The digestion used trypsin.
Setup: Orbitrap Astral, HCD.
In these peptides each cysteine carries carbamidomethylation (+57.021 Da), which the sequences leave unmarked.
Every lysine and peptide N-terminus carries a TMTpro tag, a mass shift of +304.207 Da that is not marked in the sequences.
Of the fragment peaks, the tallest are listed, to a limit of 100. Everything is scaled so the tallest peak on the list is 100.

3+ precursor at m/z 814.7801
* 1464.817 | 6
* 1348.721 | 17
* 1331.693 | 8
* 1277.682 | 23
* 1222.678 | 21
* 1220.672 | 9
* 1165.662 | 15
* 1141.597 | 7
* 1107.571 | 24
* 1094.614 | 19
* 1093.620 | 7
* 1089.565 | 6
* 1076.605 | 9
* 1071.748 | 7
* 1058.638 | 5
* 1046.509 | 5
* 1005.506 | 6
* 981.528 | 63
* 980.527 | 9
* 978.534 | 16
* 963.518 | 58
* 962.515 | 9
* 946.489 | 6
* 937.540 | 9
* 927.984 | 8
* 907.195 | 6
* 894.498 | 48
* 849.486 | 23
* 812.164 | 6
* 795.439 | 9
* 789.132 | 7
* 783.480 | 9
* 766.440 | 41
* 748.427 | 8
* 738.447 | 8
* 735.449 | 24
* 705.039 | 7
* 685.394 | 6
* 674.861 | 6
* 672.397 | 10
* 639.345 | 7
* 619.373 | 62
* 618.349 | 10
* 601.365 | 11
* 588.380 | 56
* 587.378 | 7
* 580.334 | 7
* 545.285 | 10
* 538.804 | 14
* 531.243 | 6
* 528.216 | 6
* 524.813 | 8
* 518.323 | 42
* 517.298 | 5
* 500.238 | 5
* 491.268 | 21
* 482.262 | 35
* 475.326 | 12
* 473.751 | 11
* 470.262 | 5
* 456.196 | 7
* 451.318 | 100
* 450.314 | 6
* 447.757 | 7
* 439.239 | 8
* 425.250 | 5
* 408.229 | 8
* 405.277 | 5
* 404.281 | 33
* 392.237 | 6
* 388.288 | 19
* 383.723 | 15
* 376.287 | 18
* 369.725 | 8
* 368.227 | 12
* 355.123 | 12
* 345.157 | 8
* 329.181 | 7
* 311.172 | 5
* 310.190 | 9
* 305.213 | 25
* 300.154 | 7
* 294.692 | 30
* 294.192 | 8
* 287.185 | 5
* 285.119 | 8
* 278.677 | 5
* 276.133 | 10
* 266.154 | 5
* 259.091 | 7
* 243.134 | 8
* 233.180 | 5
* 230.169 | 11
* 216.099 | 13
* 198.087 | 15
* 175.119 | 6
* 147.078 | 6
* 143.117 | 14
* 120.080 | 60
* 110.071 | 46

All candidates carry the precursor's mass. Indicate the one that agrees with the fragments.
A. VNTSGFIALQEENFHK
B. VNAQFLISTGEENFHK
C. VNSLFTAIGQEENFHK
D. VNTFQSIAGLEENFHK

Select D (VNTFQSIAGLEENFHK).

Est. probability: 0.99
Labelled peaks: y1 at 451.32; y2 at 588.38; y2^2+ at 294.69; y3 at 735.45; y3^2+ at 368.23; y4 at 849.49; y4^2+ at 425.25; y5 at 978.53; y6 at 1107.57; y7 at 1220.67; y8 at 1277.68; y8^2+ at 639.35; y9 at 1348.72; y9^2+ at 674.86; b1 at 404.28; b2 at 518.32; b3 at 619.37; b4 at 766.44; b5 at 894.50; b6 at 981.53; b7 at 1094.61; b8 at 1165.66; b9 at 1222.68; b11 at 1464.82; y6-H2O at 1089.57; y6-H2O^2+ at 545.29; y9-NH3 at 1331.69; b3-H2O at 601.37; b4-H2O at 748.43; b6-H2O at 963.52; b7-H2O at 1076.61; a1 at 376.29; a4 at 738.45; int(NT-H2O) at 198.09; int(NT) at 216.10; int(LE) at 243.13; int(EE) at 259.09; int(FQ) at 276.13; int(GLE) at 300.15; int(QSI-H2O) at 311.17; int(QSI) at 329.18; int(ENFH) at 528.22; immonium H at 110.07; immonium F at 120.08; intact tag at 305.21